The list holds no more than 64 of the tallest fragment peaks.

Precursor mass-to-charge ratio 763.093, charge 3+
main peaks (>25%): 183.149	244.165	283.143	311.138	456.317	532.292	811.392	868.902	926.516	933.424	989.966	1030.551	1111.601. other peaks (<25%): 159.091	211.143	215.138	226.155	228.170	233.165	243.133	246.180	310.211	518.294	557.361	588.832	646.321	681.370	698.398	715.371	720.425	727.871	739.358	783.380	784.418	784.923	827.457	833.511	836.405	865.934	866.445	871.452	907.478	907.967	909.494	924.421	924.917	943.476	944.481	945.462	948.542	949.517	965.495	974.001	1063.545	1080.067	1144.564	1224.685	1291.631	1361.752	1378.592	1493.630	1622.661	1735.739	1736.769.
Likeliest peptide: KVLELDEVHIYDLYTPLVK 0.99
From protein: Oligopeptidase F (BATR1942_03410, A0ABM5LV82)
Order not fixed by the main ion series: L5-D6, P16-L17, V18-K19
Fragment matches: b2-17 at 211.14 | internal-LE-28 at 215.14 | b2 at 228.17 | internal-LE at 243.13 | y2 at 246.18 | internal-PLV at 310.21 | y4 at 456.32 | b9(2+) at 532.29 | y5 at 557.36 | b10(2+) at 588.83 | y11(2+) at 681.37 | b6 at 698.40 | y6 at 720.43 | b12(2+) at 727.87 | b13(2+) at 784.42 | b13(2+) M+1 at 784.92 | b7 at 827.46 | y7 at 833.51 | b15-18(2+) at 907.48 | b15-17(2+) at 907.97 | y15(2+) at 909.49 | b8 at 926.52 | y8 at 948.54 | y16-17(2+) at 965.50 | y16(2+) at 974.00 | y17(2+) at 1030.55 | y18(2+) at 1080.07 | y9 at 1111.60 | y10 at 1224.69 | y11 at 1361.75

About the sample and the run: Origin (species): Bacillus atrophaeus ATCC 9372. Spore proteins briefly migrated on SDS-PAGE, excised as a single band, trypsin digested, and analysed by LC-MS/MS on a Q Exactive HF. Recorded for this sample: strain: ATCC 9372; material: spores; extract: SDS-PAGE single band, trypsin digest. The proteins had been digested by trypsin. Measurements were performed with Q Exactive HF as the instrument.